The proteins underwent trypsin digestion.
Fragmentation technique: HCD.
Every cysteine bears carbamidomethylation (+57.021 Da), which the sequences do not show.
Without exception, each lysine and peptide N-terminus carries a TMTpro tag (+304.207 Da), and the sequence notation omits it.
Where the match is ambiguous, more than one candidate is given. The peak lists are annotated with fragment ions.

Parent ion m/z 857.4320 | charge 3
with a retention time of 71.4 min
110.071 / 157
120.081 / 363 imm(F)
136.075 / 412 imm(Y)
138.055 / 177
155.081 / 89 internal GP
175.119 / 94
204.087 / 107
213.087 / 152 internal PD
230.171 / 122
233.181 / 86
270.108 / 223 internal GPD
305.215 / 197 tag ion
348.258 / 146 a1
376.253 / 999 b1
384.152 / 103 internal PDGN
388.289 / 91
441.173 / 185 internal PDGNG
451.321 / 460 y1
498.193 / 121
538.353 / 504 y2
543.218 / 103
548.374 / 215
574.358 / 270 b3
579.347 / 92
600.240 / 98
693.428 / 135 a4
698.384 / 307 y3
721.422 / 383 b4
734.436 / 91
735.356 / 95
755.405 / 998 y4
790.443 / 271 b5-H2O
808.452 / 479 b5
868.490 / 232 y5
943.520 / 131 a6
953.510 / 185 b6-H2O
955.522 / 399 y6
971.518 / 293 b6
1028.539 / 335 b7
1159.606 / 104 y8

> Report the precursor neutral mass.
2569.274 Da, from (m/z − 1.00728) × 3.

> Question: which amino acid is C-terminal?
Lysine, K.

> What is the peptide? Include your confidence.
APTFSYGPDGNGFSLGCSK (99%)

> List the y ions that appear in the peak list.
y1, y2, y3, y4, y5, y6 and y8.

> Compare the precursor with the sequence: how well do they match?
By calculation the m/z is 857.4329, which means an error of -1.0 ppm.

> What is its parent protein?
Palmitoyltransferase ZDHHC20 (ZDHHC20, Q5W0Z9), residues 247 to 265.